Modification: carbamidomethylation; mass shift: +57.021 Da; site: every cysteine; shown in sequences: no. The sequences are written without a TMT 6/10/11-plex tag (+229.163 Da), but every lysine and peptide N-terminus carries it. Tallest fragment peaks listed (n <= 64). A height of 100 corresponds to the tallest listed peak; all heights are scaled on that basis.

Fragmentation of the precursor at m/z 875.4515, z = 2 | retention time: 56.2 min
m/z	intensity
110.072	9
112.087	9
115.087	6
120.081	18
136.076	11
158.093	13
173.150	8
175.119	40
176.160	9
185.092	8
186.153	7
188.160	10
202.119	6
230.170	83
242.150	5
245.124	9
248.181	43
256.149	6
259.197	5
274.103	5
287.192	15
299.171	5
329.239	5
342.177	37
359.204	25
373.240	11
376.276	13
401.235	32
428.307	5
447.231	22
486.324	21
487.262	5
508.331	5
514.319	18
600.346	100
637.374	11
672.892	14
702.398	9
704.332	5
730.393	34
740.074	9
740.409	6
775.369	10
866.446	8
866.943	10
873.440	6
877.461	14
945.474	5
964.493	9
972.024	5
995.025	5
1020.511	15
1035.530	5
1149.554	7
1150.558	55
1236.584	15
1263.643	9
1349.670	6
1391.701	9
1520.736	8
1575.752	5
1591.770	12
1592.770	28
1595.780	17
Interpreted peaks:
175.12  y1 +R
359.20  y3 +PS
487.26  y4 +Q
600.35  y5 +L
873.44  y8 +SAD
1020.51  y9 +F
1149.55  y10 +E
1236.58  y11 +S
1349.67  y12 +L
287.19  b1 +G
401.24  b2 +N
514.32  b3 +L
730.39  b5 +SE
877.46  b6 +F
964.49  b7 +S
1035.53  b8 +A
1150.56  b9 +D
1263.64  b10 +L
1391.70  b11 +Q
158.09  y1-NH3
245.12  y2-NH3
342.18  y3-NH3
259.20  a1
373.24  a2
486.32  a3
702.40  a5
866.45  precursor-H2O++
866.94  precursor-NH3++
185.09  int(PS)
242.15  int(LQ)
274.10  int(SAD)
112.09  immonium R-NH3
120.08  immonium F
230.17  intact tag
Sequence: GNLSEFSADLQPSR
Conf.: high, 99%
Calculated monoisotopic mass: 1748.8896 Da
Precursor error: -0.7 ppm
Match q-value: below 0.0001
Protein's organism: Synechococcus elongatus
Order not fixed by the main ion series: P12-S13

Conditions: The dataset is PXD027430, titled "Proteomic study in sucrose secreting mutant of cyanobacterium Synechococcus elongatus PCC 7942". The biological material was derived from Synechococcus elongatus PCC 7942 = FACHB-805. Conditions of this sample: strain: PCC 7942. Proteins were proteolysed with trypsin. Note that the instrument was Q Exactive HF.